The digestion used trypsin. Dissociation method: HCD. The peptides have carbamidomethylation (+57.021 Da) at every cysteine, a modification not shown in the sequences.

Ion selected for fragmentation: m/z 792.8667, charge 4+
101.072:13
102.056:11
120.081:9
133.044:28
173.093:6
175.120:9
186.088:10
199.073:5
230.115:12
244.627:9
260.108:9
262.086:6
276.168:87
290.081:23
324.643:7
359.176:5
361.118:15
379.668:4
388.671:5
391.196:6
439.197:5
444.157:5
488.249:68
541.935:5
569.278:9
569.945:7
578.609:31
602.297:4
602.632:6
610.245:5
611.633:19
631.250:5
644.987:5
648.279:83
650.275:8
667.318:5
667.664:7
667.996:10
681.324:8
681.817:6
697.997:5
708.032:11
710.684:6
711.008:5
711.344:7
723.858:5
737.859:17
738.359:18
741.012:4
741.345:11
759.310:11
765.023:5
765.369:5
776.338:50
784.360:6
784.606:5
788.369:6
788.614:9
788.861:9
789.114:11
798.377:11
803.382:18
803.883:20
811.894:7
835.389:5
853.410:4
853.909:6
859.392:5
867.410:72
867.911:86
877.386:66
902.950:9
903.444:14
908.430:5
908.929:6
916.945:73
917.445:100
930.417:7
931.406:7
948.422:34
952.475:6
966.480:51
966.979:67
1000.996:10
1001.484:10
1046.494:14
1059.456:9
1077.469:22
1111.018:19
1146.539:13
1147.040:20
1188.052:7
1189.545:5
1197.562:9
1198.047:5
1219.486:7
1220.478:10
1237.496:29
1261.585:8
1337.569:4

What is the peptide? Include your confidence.
ANFDKESERHFIMQVVCEATQCPDTR (confident, 99%)

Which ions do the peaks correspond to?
{"imm(Q)": 101.07, "imm(E)": 102.06, "imm(F)": 120.08, "imm(C(cam))": 133.04, "internal AT": 173.09, "y1": 175.12, "b2": 186.09, "internal TQ": 230.12, "y4(2+)": 244.63, "internal MQ": 260.11, "internal CE-CO": 262.09, "y2": 276.17, "internal CE": 290.08, "y5(2+)": 324.64, "internal MQV": 359.18, "internal CEA": 361.12, "y6-H2O(2+)": 379.67, "y6(2+)": 388.67, "y3": 391.20, "y7(2+)": 439.20, "y4": 488.25, "b14(3+)": 578.61, "y10-H2O(2+)": 610.25, "b15(3+)": 611.63, "y5-NH3": 631.25, "y5": 648.28, "b11(2+)": 681.32, "b17(3+)": 698.00, "b12(2+)": 737.86, "b12(2+) 13C": 738.36, "b18(3+)": 741.01, "y6-NH3": 759.31, "y6": 776.34, "parent-H2O(4+)": 788.37, "parent-NH3(4+)": 788.61, "parent-NH3(4+) 13C": 788.86, "parent-NH3(4+) 13C2": 789.11, "b20(3+)": 798.38, "b13(2+)": 803.38, "b13(2+) 13C": 803.88, "b14(2+)": 867.41, "b14(2+) 13C": 867.91, "y7": 877.39, "b15-NH3(2+)": 908.43, "b15-NH3(2+) 13C": 908.93, "b15(2+)": 916.95, "b15(2+) 13C": 917.45, "y8-H2O": 930.42, "y8-NH3": 931.41, "y8": 948.42, "b16(2+)": 966.48, "b16(2+) 13C": 966.98, "b17(2+)": 1046.49, "y9-H2O": 1059.46, "y9": 1077.47, "b18(2+)": 1111.02, "b19(2+)": 1146.54, "b19(2+) 13C": 1147.04, "b20-H2O(2+)": 1188.05, "y10-H2O": 1219.49, "y10-NH3": 1220.48, "y10": 1237.50}

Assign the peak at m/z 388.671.
The ion observed at m/z 388.671 is y6(2+). It represents the last 6 residues (QCPDTR), charge 2+.